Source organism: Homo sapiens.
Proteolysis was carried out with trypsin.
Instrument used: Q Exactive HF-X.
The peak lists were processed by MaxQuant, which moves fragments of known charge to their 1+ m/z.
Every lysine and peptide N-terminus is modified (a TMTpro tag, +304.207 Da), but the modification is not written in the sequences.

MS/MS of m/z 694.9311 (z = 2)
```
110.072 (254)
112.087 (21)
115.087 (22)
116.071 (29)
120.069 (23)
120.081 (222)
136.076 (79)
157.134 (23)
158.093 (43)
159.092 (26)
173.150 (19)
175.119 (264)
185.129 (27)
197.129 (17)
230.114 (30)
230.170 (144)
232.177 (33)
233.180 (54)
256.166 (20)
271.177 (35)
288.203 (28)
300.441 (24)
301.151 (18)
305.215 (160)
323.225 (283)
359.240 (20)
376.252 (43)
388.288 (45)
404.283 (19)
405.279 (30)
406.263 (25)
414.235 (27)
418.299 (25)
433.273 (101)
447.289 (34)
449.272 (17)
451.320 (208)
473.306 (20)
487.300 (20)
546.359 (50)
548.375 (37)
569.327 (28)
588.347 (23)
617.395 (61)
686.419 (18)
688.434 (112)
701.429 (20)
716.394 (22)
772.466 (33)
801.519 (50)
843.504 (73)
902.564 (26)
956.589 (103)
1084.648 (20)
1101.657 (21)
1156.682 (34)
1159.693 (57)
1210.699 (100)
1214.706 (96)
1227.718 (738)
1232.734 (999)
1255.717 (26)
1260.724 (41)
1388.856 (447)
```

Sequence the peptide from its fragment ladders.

From precursor m/z 694.9311 and charge 2+, the neutral mass comes to 1387.848 Da.

In the y series, reading runs from the C-terminus and begins at water plus a proton (19.018):
y1 175.119: +156.101 = R
y2 288.203: +113.084 = L/I
y3 359.240: +71.037 = A
y4 487.300: +128.060 = Q
y5 588.347: +101.047 = T
y6 701.429: +113.082 = L/I
y7 772.466: +71.037 = A
y8 843.504: +71.038 = A
y9 956.589: +113.085 = L/I
Spacing between the final y ion and MH+: 432.27 = Q with the terminal +304.21

Starting from a proton (1.007), the b series reads from the N-terminus:
b1 433.273: +432.266 = Q with the terminal +304.21
b2 546.359: +113.086 = L/I
b3 617.395: +71.036 = A
b4 688.434: +71.039 = A
b5 801.519: +113.085 = L/I
b6 902.564: +101.045 = T
b8 1101.657: +199.093 = a gap, perhaps A + Q
What remains between the final b ion and the whole peptide (MH+, less water)? 269.19 = a gap, perhaps L/I + R

Matched to QLAALTQAIR, 1387.847 Da calc. Caveat: nothing in these steps tells L from I.

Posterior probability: 99%
Assigned peaks: 112.09 immonium R-NH3 | 158.09 y1-NH3 | 175.12 y1 | 271.18 y2-NH3 | 288.20 y2 | 305.22 intact tag | 359.24 y3 | 405.28 a1 | 433.27 b1 | 487.30 y4 | 546.36 b2 | 588.35 y5 | 617.40 b3 | 686.42 prec-NH3++ | 688.43 b4 | 701.43 y6 | 772.47 y7 | 801.52 b5 | 843.50 y8 | 902.56 b6 | 956.59 y9 | 1101.66 b8 | 1388.86 prec